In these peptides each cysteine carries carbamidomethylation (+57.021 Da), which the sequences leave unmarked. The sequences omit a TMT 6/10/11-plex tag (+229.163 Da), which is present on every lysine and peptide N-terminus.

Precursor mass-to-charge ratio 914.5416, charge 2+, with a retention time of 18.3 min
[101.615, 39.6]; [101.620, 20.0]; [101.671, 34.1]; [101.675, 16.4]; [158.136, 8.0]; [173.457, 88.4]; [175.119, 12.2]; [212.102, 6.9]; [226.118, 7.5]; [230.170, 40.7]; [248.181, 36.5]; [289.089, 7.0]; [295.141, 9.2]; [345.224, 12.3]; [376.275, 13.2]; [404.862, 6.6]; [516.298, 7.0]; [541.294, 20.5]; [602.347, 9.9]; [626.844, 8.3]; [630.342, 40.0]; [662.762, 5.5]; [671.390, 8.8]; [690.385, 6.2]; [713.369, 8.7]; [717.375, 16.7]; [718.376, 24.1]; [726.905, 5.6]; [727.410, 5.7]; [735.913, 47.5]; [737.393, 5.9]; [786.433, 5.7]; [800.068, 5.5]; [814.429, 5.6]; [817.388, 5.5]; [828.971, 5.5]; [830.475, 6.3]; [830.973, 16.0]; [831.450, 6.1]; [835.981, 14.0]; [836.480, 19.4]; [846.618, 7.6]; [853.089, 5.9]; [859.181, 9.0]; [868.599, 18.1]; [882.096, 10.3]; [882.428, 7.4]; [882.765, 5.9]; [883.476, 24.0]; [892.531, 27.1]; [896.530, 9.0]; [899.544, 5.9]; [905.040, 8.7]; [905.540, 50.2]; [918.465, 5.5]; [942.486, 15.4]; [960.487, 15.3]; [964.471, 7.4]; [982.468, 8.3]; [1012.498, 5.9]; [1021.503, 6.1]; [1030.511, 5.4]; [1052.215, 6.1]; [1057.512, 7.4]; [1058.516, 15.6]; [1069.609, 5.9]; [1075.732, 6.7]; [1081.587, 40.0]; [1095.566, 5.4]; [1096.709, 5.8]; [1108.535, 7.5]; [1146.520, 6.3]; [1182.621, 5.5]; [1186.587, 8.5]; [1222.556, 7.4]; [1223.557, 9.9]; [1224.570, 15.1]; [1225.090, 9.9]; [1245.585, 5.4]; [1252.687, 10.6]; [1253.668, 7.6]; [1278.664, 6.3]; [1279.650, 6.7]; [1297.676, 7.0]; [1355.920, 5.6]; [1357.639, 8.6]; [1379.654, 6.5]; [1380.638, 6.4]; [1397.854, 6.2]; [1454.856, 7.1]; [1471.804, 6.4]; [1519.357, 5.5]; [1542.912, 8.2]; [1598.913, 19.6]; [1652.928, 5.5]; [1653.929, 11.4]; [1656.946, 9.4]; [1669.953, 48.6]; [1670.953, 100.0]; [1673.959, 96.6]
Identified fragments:
376.275 → y1 +K
846.618 → y3 +LK
1096.709 → y5 +VE[Cation:Na]
1397.854 → y8 +TAE
1454.856 → y9 +G
831.450 → b7
982.468 → b8 +E[Cation:Na]
1095.566 → b9 +L
726.905 → b10++ +K
964.471 → b8-H2O
905.540 → prec-H2O++
230.170 → intact tag
727.410 → b10++ iso1
Top candidate: GSGTAEVELKK with a sodium ion in place of a proton (+21.982 Da); the site is not settled
Confidence: tentative, 40%
Measured neutral mass: 1827.069 Da

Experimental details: Sample source (organism): Homo sapiens. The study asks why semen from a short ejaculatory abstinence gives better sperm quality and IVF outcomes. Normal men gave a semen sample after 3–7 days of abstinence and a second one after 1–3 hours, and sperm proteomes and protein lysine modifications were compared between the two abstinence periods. Sample conditions: material: sperm from semen; clinical group: normal. Protease: trypsin. Peptides were fragmented with HCD and the spectra were recorded on Orbitrap Fusion.